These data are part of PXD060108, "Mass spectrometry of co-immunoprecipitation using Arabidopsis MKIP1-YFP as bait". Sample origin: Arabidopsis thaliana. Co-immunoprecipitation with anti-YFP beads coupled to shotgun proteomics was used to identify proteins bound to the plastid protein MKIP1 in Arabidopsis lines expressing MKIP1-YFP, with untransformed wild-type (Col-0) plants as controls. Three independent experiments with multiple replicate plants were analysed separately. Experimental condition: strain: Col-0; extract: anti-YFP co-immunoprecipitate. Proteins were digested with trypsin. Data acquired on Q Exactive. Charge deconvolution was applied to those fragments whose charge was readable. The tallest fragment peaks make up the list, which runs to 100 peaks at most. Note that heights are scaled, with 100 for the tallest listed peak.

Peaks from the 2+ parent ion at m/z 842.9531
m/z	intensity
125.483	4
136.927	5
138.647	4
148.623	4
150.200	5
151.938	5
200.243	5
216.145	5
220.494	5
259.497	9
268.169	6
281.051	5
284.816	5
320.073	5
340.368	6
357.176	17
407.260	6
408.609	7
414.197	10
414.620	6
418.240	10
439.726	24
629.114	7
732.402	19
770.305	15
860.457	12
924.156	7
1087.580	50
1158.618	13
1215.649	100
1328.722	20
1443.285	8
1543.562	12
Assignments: b_4 = 357.176 | y_4 = 418.240 | y_7 = 732.402 | y_8 = 860.457 | y_10 = 1087.580 | y_11 = 1158.618 | y_12 = 1215.649 | y_13 = 1328.722
Putative peptide: GDLALGANLQSQVSVGR
ID confidence: fairly high, 90%
PTMs: none | Formula: C70H121N23O25 | Intensity explained: 57% | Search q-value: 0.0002 | Stretches of unproven order: G1-A4, N8-L9, S11-V13, S14-R17